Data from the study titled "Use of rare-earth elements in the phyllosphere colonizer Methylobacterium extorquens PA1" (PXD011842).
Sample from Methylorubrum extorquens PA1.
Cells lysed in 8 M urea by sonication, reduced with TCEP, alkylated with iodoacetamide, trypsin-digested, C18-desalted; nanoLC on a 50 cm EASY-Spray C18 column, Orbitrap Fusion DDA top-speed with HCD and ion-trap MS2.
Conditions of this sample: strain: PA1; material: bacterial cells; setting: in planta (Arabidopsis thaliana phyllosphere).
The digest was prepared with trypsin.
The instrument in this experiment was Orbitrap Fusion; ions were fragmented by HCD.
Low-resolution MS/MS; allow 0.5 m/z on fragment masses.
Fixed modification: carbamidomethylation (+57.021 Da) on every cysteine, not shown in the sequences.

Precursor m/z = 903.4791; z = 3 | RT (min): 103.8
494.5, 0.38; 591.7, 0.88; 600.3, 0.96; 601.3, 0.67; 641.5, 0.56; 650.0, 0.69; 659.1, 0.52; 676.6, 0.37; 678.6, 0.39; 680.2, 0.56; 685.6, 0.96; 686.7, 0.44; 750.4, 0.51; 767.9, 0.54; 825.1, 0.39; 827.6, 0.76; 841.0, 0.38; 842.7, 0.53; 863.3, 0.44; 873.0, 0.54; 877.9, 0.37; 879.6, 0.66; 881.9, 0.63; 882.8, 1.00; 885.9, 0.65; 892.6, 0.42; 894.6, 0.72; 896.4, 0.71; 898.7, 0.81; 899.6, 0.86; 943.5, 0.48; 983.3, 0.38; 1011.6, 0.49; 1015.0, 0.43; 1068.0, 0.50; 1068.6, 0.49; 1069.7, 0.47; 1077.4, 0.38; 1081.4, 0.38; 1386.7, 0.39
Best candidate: QFFGGHGIVGAQVALGTGLAFADAYLK [90%]
Elemental formula: C127H190N32O34; Theoretical neutral mass: 2707.4122 Da; Precursor mass error: +1.2 ppm; Matched intensity: 31%; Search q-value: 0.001; Protein match: Pyruvate dehydrogenase E1 component subunit alpha (pdhA, A0AAX3W968); Location: 133-159; Order not fixed by the main ion series: Q1-V9, G10-Q12, L15-T17, A22-D23, A24-K27
Fragment matches:
ion	m/z
y4	494.5
b12^2+	600.3
b13^2+	650.0
y6	680.2
b14^2+	685.6
y7	827.6
y8	898.7
b9	943.5
y9	1011.6
b21^2+	1015.0
y10	1068.6